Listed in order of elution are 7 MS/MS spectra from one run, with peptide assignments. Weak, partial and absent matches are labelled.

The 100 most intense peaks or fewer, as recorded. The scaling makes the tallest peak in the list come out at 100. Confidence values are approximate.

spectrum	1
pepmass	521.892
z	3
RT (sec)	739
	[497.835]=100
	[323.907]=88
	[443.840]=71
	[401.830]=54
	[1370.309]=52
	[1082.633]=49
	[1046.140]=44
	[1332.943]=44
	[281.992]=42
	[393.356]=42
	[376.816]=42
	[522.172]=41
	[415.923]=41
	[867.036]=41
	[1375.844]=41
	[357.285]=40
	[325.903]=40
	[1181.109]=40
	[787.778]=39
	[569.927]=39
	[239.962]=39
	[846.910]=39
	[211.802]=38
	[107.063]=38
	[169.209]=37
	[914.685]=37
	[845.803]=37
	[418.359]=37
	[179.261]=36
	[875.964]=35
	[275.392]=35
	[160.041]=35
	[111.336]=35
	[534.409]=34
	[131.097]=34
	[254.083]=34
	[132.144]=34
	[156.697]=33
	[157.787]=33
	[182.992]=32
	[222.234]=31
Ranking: unassigned

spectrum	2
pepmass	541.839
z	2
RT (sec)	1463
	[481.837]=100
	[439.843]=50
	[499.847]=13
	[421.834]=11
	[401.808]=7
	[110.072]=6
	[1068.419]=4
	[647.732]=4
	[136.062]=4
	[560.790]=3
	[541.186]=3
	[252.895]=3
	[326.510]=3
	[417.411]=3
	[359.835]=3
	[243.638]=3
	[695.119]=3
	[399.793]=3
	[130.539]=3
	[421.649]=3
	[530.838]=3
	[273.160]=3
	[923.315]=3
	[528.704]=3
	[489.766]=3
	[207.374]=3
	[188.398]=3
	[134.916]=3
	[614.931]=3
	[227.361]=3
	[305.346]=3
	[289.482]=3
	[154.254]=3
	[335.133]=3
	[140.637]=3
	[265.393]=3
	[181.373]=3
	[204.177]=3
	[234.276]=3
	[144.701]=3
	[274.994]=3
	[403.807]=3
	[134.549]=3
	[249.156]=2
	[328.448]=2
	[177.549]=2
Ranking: unidentified

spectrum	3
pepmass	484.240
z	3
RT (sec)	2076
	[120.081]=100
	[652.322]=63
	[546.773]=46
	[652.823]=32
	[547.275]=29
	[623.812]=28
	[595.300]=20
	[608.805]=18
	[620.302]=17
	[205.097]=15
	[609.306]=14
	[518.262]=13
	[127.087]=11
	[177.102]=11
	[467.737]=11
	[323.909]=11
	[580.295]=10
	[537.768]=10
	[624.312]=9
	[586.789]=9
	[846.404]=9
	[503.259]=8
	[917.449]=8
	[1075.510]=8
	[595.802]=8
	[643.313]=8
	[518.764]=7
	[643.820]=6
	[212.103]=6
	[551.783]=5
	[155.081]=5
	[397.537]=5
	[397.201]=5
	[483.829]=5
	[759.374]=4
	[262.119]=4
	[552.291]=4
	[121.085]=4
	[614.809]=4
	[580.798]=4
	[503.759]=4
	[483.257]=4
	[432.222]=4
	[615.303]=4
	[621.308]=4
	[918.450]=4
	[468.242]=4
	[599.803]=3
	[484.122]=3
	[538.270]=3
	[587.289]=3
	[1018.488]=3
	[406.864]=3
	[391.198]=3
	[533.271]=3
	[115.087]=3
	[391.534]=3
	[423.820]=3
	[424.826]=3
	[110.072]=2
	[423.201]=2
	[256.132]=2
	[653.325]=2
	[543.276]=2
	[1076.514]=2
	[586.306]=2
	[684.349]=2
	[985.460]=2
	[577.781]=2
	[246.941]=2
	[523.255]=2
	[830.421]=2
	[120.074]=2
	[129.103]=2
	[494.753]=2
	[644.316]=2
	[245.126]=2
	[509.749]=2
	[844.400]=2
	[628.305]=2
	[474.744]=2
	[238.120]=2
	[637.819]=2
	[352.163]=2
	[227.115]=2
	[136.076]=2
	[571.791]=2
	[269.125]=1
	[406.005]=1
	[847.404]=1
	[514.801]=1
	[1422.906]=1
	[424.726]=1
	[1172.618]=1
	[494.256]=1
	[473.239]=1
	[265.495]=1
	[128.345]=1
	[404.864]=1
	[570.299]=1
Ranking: no peptide assigned

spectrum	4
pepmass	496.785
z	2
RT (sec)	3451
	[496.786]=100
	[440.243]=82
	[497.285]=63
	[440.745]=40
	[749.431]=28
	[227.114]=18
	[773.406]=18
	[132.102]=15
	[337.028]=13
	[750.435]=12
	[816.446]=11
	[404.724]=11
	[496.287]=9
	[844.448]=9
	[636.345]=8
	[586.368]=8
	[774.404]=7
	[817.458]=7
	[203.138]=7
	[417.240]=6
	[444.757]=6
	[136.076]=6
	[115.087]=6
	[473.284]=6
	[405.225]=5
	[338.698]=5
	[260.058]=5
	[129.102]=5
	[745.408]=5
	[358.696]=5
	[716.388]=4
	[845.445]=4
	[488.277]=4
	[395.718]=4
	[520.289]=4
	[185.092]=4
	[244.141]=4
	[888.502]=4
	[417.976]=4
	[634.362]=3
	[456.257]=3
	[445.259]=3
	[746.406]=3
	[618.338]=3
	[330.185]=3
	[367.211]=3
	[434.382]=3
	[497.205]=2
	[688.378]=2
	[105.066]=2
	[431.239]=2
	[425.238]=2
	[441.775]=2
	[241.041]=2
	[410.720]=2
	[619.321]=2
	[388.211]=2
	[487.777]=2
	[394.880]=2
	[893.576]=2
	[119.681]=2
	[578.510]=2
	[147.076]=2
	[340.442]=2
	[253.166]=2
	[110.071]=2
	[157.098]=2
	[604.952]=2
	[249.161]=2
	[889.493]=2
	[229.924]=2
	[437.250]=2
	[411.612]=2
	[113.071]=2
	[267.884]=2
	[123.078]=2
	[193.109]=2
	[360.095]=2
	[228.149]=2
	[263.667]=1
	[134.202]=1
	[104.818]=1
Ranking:
* SRYLRGGAI (confidence 0.98)
Mods: none
Peak labels:
  132.102 y1+
  136.076 imm Y
  203.138 y2+
  227.114 b2-NH3+
  244.141 b2+
  330.185 b5-NH3++
  338.698 b5++
  358.696 b6-NH3++
  367.211 b6++
  395.718 b7++
  431.239 b8++
  444.757 y8-NH3++
  445.259 y8-NH3++ M+1
  456.257 y5-NH3+
  473.284 y5+
  487.777 precursor-H2O++
  488.277 precursor-NH3++
  496.786 precursor++
  497.285 precursor++ M+1
  520.289 b4+
  586.368 y6+
  716.388 b6-NH3+
  749.431 y7+
  750.435 y7+ M+1
  773.406 b7-NH3+
  774.404 b7-NH3+ M+1
  844.448 b8-NH3+
  845.445 b8-NH3+ M+1
  888.502 y8-NH3+

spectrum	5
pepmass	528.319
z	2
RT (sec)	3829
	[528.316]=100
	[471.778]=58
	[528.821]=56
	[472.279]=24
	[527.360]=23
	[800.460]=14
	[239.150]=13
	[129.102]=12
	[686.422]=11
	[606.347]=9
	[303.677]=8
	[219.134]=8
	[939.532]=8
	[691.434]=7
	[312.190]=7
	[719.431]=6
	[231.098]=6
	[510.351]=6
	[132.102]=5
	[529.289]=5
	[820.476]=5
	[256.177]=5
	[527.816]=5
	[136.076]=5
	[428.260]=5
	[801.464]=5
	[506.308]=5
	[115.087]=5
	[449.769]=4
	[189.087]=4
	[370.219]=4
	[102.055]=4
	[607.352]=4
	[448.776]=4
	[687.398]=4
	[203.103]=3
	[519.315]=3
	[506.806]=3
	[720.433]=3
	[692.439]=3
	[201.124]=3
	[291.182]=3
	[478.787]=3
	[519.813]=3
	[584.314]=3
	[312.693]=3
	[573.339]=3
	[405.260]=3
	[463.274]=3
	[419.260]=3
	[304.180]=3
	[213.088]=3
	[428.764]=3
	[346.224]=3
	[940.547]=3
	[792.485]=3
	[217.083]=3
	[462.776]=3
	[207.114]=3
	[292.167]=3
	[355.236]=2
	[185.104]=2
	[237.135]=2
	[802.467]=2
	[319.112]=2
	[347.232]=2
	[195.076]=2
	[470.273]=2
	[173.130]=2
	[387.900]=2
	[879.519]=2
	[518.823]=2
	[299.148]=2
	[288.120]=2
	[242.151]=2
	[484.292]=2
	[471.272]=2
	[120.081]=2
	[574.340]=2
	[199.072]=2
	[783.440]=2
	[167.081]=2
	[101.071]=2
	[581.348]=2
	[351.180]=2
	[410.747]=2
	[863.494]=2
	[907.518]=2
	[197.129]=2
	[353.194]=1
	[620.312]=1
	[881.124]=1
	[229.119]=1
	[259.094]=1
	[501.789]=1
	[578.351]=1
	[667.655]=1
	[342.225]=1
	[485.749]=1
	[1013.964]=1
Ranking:
* VRNPRITSL (confidence 0.90)
Mods: none
Peak labels:
  132.102 y1+
  201.124 y2-H2O+
  219.134 y2+
  239.150 b2-NH3+
  256.177 b2+
  303.677 b5-NH3++
  304.180 b5-NH3++ M+1
  312.190 b5++
  312.693 b5++ M+1
  342.225 a3+
  353.194 b3-NH3+
  370.219 b3+
  410.747 b7-NH3++
  419.260 b7++
  462.776 b8++
  463.274 b8++ M+1
  470.273 y8-NH3++
  478.787 y8++
  519.315 precursor-H2O++
  519.813 precursor-H2O++ M+1
  606.347 b5-NH3+
  607.352 b5-NH3+ M+1
  686.422 y6+
  719.431 b6-NH3+
  720.433 b6-NH3+ M+1
  783.440 y7-NH3+
  800.460 y7+
  801.464 y7+ M+1
  802.467 y7+ M+2
  820.476 b7-NH3+
  907.518 b8-NH3+
  939.532 y8-NH3+

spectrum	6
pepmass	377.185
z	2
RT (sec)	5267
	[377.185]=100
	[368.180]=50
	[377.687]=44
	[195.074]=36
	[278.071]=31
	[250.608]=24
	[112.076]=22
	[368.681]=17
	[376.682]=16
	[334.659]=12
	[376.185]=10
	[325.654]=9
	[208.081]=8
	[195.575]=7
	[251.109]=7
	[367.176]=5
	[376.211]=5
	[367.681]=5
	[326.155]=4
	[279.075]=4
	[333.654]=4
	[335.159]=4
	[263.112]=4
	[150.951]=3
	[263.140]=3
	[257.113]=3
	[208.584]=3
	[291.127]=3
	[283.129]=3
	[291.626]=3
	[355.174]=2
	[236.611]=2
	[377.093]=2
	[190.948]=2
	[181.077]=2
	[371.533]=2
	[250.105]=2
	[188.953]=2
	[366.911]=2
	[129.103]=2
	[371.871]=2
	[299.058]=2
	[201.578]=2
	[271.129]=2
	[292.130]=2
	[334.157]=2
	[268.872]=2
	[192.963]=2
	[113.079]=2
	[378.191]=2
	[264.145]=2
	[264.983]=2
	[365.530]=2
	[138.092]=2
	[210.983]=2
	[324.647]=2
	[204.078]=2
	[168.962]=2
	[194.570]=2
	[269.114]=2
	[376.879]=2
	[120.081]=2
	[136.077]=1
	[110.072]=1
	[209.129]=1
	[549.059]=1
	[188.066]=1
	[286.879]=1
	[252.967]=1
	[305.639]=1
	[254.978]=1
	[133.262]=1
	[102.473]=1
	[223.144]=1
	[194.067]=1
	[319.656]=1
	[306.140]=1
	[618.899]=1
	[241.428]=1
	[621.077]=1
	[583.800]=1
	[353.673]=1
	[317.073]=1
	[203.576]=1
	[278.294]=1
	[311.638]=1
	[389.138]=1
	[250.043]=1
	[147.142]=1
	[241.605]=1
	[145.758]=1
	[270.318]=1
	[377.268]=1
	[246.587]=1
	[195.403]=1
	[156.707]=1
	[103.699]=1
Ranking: no confident match

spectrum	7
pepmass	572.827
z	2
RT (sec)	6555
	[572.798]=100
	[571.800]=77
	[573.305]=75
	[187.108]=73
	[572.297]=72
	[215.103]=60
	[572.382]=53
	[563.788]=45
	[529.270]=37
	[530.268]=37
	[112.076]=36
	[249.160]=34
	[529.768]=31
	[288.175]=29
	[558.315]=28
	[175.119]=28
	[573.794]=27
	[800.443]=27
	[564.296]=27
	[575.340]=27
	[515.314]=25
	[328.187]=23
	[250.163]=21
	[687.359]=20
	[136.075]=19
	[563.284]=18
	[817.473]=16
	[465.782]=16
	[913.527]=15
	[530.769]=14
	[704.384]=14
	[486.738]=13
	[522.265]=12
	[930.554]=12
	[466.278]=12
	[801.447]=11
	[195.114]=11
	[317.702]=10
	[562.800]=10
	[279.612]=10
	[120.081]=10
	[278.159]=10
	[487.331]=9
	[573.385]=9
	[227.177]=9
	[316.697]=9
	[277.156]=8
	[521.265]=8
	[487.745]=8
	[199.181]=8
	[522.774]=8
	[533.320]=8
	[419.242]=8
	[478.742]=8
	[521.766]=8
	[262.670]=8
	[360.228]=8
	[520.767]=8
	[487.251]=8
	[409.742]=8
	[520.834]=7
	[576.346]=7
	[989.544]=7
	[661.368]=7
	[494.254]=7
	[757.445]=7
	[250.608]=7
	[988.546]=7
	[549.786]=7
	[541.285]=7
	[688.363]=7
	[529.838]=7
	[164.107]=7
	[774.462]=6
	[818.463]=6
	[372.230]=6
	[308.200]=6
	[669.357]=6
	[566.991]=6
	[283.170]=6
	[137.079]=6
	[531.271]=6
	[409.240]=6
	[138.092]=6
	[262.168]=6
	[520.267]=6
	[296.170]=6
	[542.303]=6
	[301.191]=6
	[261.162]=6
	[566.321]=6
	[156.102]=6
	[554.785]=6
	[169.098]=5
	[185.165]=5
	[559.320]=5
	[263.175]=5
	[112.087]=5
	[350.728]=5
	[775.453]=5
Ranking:
* DVLLEPFRR (confidence 0.98)
Mods: none
Peak labels:
  112.087 imm R-NH3
  120.081 imm F
  175.119 y1+
  187.108 a2+
  215.103 b2+
  288.175 y4++
  328.187 b3+
  409.240 y6++
  465.782 y7++
  515.314 y8++
  558.315 y4-NH3+
  559.320 y4-NH3+ M+1
  575.340 y4+
  576.346 y4+ M+1
  687.359 y5-NH3+
  688.363 y5-NH3+ M+1
  704.384 y5+
  800.443 y6-NH3+
  801.447 y6-NH3+ M+1
  817.473 y6+
  913.527 y7-NH3+
  930.554 y7+

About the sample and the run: Source species: Homo sapiens. The study profiles HLA class I and class II (HLA-DR) ligandomes of primary acute myeloid leukemia tumor samples and two AML cell lines to look for endogenous neoantigens from recurrent shared mutations such as NPM1. Thirteen patient PBMC samples were each measured three times with complementary acquisition methods on an Orbitrap Elite, and the cell lines were measured on a Fusion Lumos. Sample details: material: peripheral blood mononuclear cells; clinical group: acute myeloid leukemia; extract: HLA-bound peptides (immunoprecipitation). Data were acquired on peptides that had not been treated with a protease. Fragmentation by HCD.